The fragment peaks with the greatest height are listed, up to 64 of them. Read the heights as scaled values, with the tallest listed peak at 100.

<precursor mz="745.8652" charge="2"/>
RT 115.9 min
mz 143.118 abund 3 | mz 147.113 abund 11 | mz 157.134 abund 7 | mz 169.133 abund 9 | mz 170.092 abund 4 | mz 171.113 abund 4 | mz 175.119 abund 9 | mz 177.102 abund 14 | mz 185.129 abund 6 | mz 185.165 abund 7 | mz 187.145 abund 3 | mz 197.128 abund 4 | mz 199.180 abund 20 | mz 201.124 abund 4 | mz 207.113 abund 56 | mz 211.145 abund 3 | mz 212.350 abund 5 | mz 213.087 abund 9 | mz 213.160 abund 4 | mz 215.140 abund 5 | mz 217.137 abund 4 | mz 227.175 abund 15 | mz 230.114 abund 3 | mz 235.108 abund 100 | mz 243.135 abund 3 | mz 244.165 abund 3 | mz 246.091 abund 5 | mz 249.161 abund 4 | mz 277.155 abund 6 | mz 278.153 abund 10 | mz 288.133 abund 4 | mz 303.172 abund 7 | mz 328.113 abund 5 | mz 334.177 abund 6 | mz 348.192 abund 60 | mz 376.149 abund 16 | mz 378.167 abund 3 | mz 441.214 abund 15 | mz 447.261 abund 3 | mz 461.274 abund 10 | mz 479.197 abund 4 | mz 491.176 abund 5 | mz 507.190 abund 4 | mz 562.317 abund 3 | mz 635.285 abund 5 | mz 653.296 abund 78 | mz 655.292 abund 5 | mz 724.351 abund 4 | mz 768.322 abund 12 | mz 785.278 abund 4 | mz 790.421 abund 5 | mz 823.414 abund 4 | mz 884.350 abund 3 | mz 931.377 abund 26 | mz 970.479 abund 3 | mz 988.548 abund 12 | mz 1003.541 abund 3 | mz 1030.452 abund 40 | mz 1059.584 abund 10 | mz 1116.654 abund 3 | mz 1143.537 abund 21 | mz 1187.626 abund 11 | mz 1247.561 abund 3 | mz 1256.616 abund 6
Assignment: AYLIVYDPDYMK
Certainty: very strong, 99%
Modifications: none
Calculated mass: 1489.7163 Da
Bonds covered: 9 of 11
From protein: Cytochrome P450 4A10 (Cyp4a10, P08516)
Protein's organism: Rattus norvegicus
Marked peaks: 147.11 y1, 185.17 int. IV-CO, 199.18 int. LI-CO, 207.11 a2, 213.09 int. DP, 213.16 int. IV, 227.18 int. LI, 235.11 b2, 249.16 int. YL-CO, 277.16 int. YL, 278.15 y2, 328.11 int. DPD, 348.19 b3, 376.15 y6-NH3++, 378.17 int. VYD, 441.21 y3, 461.27 b4, 491.18 int. YDPD, 507.19 int. PDYM, 635.29 y5-H2O, 653.30 y5, 768.32 y6, 931.38 y7, 1030.45 y8, 1143.54 y9, 1256.62 y10

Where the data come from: Origin (species): Rattus norvegicus. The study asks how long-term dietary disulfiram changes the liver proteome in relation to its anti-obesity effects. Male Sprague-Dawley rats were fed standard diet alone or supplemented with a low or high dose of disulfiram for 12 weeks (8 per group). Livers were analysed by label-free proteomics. Proteins were proteolysed with trypsin. The measurements used Q Exactive as the mass spectrometer and HCD for fragmentation.